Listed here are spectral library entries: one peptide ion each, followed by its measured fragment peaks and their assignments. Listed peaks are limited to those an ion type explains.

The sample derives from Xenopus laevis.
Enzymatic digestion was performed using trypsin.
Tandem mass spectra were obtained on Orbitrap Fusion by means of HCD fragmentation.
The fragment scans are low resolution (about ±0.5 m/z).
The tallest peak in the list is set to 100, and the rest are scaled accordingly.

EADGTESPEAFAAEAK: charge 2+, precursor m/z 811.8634
129.13 44 y1-H2O
173.16 31 a2
183.01 27 b2-H2O
201.09 26 b2
218.19 20 y2
298.04 20 b3-H2O
418.16 22 y4
456.06 26 b5-H2O
467.22 15 y9^2
489.22 27 y5
636.19 32 y6
637.33 15 y6 13C
747.16 26 y15^2
803.61 42 prec-NH3^2
933.35 100 y9
934.34 48 y9 13C
1020.36 74 y10
1021.31 45 y10 13C
1149.37 43 y11
1150.46 22 y11 13C
Reliability: 99%

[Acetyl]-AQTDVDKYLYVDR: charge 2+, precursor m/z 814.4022
175.03 77 y1
242.10 91 b2
290.10 21 y2
325.09 21 b3-H2O
343.17 30 b3
389.18 25 y3
440.12 49 b4-H2O
458.10 33 b4
552.25 53 y4
553.25 24 y4 13C
585.88 24 y9^2
665.30 43 y5
693.64 28 y11^2
757.93 36 y12^2
805.57 73 prec-H2O^2
828.30 92 y6
829.40 32 y6 13C
956.36 66 y7
957.45 43 y7 13C
1071.39 100 y8
1072.37 62 y8 13C
1170.41 54 y9
1171.49 48 y9 13C
1285.51 61 y10
1386.54 65 y11
1387.57 53 y11 13C
Reliability: 99%